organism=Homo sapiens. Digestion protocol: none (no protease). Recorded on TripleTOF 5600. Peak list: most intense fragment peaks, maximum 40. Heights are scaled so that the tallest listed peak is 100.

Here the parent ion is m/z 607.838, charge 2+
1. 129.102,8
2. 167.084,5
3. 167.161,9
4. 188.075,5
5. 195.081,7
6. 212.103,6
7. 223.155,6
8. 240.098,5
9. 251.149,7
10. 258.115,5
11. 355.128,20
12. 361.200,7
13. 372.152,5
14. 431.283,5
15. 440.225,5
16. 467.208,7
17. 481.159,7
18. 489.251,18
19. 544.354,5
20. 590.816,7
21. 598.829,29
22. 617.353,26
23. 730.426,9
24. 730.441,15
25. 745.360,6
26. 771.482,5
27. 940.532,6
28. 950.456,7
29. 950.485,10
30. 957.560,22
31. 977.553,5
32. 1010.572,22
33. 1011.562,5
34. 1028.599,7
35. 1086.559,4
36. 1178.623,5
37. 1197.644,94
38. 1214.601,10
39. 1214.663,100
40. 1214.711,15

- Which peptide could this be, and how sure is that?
  QENLLKQRW
Confidence: 99%
Alternatives: none in contention

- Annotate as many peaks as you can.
  361.200 = y2 +RW; 489.251 = y3 +Q; 617.353 = y4 +K; 730.441 = y5 +L; 957.560 = y7 +NL; 372.152 = b3 +QEN; 1010.572 = b8; 940.532 = y7-NH3; 240.098 = b2-H2O; 355.128 = b3-NH3; 598.829 = precursor-H2O^2; 1214.663 = precursor

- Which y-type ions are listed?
  y2, y3, y4, y5 and y7.

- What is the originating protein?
  Trichoplein keratin filament-binding protein (TCHP, Q9BT92), residues 241 to 249.

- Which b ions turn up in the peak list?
  b3 and b8.

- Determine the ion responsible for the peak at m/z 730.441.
  m/z 730.441 = y5; the last 5 residues (LKQRW), charge 1+.